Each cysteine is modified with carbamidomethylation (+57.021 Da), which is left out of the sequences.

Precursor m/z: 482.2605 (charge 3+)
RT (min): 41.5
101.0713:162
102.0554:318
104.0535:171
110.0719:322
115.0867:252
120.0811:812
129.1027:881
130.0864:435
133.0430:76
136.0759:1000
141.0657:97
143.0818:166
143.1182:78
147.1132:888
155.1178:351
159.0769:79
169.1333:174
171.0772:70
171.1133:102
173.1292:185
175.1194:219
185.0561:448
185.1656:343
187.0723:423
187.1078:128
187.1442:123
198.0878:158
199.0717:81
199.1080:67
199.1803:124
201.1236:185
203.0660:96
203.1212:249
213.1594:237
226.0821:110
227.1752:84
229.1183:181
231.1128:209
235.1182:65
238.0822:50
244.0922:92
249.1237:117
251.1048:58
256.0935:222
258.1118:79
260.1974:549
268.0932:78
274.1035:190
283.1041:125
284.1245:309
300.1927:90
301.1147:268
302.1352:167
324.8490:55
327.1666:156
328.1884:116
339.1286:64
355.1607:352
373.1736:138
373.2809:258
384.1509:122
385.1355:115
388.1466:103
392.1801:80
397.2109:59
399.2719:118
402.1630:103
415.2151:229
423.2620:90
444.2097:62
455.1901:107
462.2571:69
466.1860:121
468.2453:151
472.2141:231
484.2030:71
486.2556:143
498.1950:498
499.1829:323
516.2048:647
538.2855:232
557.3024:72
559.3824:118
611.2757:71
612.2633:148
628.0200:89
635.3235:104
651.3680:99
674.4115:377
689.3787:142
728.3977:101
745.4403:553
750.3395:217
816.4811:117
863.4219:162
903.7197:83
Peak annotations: 147.1132 y1 +K, 260.1974 y2 +I, 373.2809 y3 +L, 187.1442 y3^2, 559.3824 y5 +SV, 674.4115 y6 +D, 745.4403 y7 +A, 816.4811 y8 +A, 402.1630 b4, 516.2048 b5 +N, 129.1027 y1-18, 130.0864 y1-17, 198.0878 b2-18, 199.0717 b2-17, 256.0935 b3-17, 384.1509 b4-18, 385.1355 b4-17, 498.1950 b5-18, 499.1829 b5-17, 611.2757 b6-18, 612.2633 b6-17, 101.0713 a1, 274.1035 SGE internal, 283.1041 GEN-18 internal, 284.1245 DSV-18 internal, 300.1927 SVL internal, 301.1147 GEN internal, 302.1352 DSV internal, 373.1736 ADSV internal, 388.1466 SGEN internal, 102.0554 immonium E
Hits:
1. QSGENIAADSVLIK (confidence 0.99)
PTMs: none
Theoretical neutral mass: 1443.7569 Da
Explained intensity: 44%
Bonds covered: 9 of 13
Probably co-isolated: DKNNPEVIDYLK, charge 3, m/z 483.25; its peaks: 423.2620 y3, 472.2141 b4, 538.2855 y4, 651.3680 y5

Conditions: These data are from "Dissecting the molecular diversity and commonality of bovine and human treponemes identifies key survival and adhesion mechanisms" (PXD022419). Experimental condition: organism: Treponema pedis; material: cell pellet. The sample was digested using trypsin. Measurements were performed with Q Exactive as the instrument.